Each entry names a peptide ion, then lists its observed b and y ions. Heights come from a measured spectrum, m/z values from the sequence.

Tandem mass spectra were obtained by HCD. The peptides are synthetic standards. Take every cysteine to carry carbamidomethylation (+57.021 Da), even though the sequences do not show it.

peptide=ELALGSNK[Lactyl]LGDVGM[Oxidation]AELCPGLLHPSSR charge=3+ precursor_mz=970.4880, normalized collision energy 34
175.119 37% [y1] | 243.134 38% [b2] | 314.171 21% [b3] | 446.236 100% [y4] | 482.272 7% [y9^2]
583.295 43% [y5] | 696.379 18% [y6] | 820.898 7% [y15^2] | 963.537 91% [y9]

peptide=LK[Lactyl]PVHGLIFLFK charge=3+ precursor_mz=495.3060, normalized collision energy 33
147.113 40% [y1] | 294.181 56% [y2] | 314.207 44% [b2] | 324.197 13% [b5^2] | 352.708 15% [b6^2]
407.265 19% [y3] | 409.250 17% [b7^2] | 465.792 8% [b8^2] | 487.795 100% [y8^2] | 510.329 10% [b4]
537.329 11% [y9^2] | 554.334 20% [y4] | 585.855 36% [y10^2] | 647.388 3% [b5] | 667.418 12% [y5]
685.913 20% [y11^2] | 704.409 7% [b6] | 780.502 8% [y6] | 817.493 17% [b7] | 837.523 51% [y7]
930.577 11% [b8] | 974.582 30% [y8] | 1073.651 5% [y9] | 1077.646 19% [b9]

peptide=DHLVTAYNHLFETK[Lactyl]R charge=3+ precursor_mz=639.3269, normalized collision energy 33
175.119 24% [y1] | 253.093 100% [b2] | 366.177 39% [b3] | 465.246 11% [b4] | 476.283 12% [y3]
501.772 11% [y7^2] | 526.251 11% [b9^2] | 605.325 17% [y4] | 637.330 6% [b6] | 640.325 9% [y9^2]
675.844 10% [y10^2] | 726.367 32% [y11^2] | 752.394 76% [y5] | 775.902 34% [y12^2] | 800.394 6% [b7]
832.444 13% [y13^2] | 865.478 42% [y6] | 914.437 15% [b8] | 1002.537 15% [y7] | 1116.580 14% [y8]
1350.680 7% [y10] | 1451.728 3% [y11]

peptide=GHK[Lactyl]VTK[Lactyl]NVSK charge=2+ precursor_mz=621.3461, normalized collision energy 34
147.113 11% [y1] | 195.088 100% [b2] | 234.145 31% [y2] | 333.213 6% [y3] | 395.204 59% [b3]
447.256 14% [y4] | 455.243 3% [b7^2] | 494.272 17% [b4] | 504.777 3% [b8^2] | 592.835 9% [y9^2]
595.320 5% [b5] | 647.372 9% [y5] | 748.420 33% [y6] | 795.436 7% [b6] | 847.488 46% [y7]
909.479 13% [b7] | 1008.547 8% [b8] | 1047.604 62% [y8] | 1095.579 3% [b9]

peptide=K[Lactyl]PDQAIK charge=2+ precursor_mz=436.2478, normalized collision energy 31
147.113 65% [y1] | 230.150 1% [y4^2] | 260.197 9% [y2] | 271.134 3% [b4^2] | 298.176 8% [b2]
306.653 2% [b5^2] | 331.234 5% [y3] | 336.190 33% [y6^2] | 413.203 11% [b3] | 459.293 11% [y4]
541.262 12% [b4] | 574.320 17% [y5] | 612.299 23% [b5] | 671.372 100% [y6] | 725.383 18% [b6]

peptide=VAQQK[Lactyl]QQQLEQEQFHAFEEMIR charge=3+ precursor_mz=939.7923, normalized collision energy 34
171.113 30% [b2] | 175.119 52% [y1] | 288.203 13% [y2] | 299.171 40% [b3] | 339.168 6% [y5^2]
419.243 21% [y3] | 427.230 18% [b4] | 516.750 13% [y8^2] | 548.286 29% [y4] | 627.346 14% [b5]
654.314 5% [y10^2] | 677.329 29% [y5] | 718.835 10% [y11^2] | 782.864 13% [y12^2] | 824.397 63% [y6]
847.386 15% [y13^2] | 883.463 5% [b7] | 895.434 89% [y7] | 903.928 21% [y14^2] | 967.957 11% [y15^2]
1031.986 7% [y16^2] | 1032.493 100% [y8] | 1096.016 5% [y17^2] | 1179.562 51% [y9] | 1196.073 10% [y18^2]
1307.620 36% [y10] | 1436.663 29% [y11] | 1564.721 21% [y12] | 1693.764 25% [y13] | 1806.848 12% [y14]

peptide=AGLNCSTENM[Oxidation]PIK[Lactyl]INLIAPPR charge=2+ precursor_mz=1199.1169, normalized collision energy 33
129.066 1% [b2] | 175.119 17% [y1] | 242.150 5% [b3] | 272.172 7% [y2] | 356.193 7% [b4]
369.224 65% [y3] | 440.262 43% [y4] | 553.346 13% [y5] | 666.430 8% [y6] | 780.473 32% [y7]
893.557 28% [y8] | 1093.673 26% [y9] | 1206.757 4% [y10] | 1303.810 100% [y11] | 1450.845 3% [y12]
1564.888 3% [y13] | 1693.931 2% [y14] | 1794.978 1% [y15]

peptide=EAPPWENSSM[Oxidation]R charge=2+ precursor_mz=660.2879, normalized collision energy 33
175.119 11% [y1] | 201.087 5% [b2] | 298.140 1% [b3] | 409.186 1% [y3] | 463.195 2% [y7^2]
496.218 2% [y4] | 511.722 29% [y8^2] | 560.248 100% [y9^2] | 610.261 7% [y5] | 739.304 9% [y6]
925.383 8% [y7] | 1022.436 20% [y8] | 1119.489 3% [y9]

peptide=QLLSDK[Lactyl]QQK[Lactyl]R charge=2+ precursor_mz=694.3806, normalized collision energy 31
175.119 93% [y1] | 242.150 77% [b2] | 355.234 30% [b3] | 375.235 34% [y2] | 379.208 22% [b6^2]
416.238 13% [y5^2] | 503.294 32% [y3] | 517.267 11% [y7^2] | 557.293 16% [b5] | 573.809 7% [y8^2]
631.352 57% [y4] | 831.468 51% [y5] | 946.495 37% [y6] | 1033.527 100% [y7] | 1146.611 61% [y8]
1213.642 2% [b9]

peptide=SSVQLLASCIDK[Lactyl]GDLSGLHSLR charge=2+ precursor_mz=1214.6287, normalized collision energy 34
175.071 8% [b2] | 175.119 74% [y1] | 274.140 30% [b3] | 288.203 56% [y2] | 375.235 31% [y3]
402.198 55% [b4] | 512.294 70% [y4] | 515.282 52% [b5] | 682.399 33% [y6] | 769.432 49% [y7]
882.516 98% [y8] | 997.543 24% [y9] | 1054.564 80% [y10] | 1254.680 100% [y11] | 1369.707 91% [y12]
1482.791 26% [y13] | 1916.963 16% [b18]